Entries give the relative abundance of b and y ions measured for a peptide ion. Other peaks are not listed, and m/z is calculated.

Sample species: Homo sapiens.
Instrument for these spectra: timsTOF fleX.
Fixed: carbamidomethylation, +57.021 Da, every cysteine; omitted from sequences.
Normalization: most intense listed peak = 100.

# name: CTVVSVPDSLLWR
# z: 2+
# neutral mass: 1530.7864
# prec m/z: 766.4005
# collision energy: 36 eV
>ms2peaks
  547.254 / 84% [b5]
  886.478 / 22% [y7]
  985.547 / 100% [y8]
  1072.579 / 48% [y9]
  1171.647 / 58% [y10]
$$$$

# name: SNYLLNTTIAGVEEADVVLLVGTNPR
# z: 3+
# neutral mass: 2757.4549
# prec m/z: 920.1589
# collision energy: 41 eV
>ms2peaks
  705.357 / 31% [b6]
  756.407 / 30% [y14^2+]
  806.404 / 11% [b7]
  869.520 / 18% [y8]
  907.452 / 11% [b8]
  926.512 / 14% [y18^2+]
  968.589 / 100% [y9]
  1020.536 / 21% [b9]
  1027.560 / 12% [y20^2+]
  1067.657 / 9% [y10]
  1084.582 / 24% [y21^2+]
  1091.573 / 8% [b10]
  1148.595 / 16% [b11]
  1182.684 / 9% [y11]
  1197.666 / 12% [y23^2+]
  1253.721 / 9% [y12]
$$$$

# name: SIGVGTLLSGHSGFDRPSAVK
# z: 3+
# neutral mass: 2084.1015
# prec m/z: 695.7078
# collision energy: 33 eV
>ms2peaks
  629.320 / 33% [y12^2+]
  657.346 / 20% [b14^2+]
  836.444 / 29% [y16^2+]
  864.955 / 28% [y17^2+]
  914.489 / 32% [y18^2+]
  919.500 / 5% [y8]
  920.471 / 19% [b19^2+]
  943.000 / 100% [y19^2+]
  970.005 / 24% [b20^2+]
  976.521 / 7% [y9]
  1063.553 / 33% [y10]
$$$$

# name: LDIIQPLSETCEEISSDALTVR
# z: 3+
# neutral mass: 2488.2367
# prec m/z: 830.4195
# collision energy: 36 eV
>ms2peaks
  761.415 / 11% [y7]
  848.447 / 100% [y8]
  953.957 / 42% [y17^2+]
  961.531 / 11% [y9]
  1009.556 / 21% [b9]
$$$$

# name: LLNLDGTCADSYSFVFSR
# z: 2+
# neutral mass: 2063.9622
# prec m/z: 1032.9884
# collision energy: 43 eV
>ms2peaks
  905.452 / 100% [y7]
  958.466 / 69% [b9]
  992.484 / 24% [y8]
  1073.493 / 75% [b10]
  1107.510 / 51% [y9]
$$$$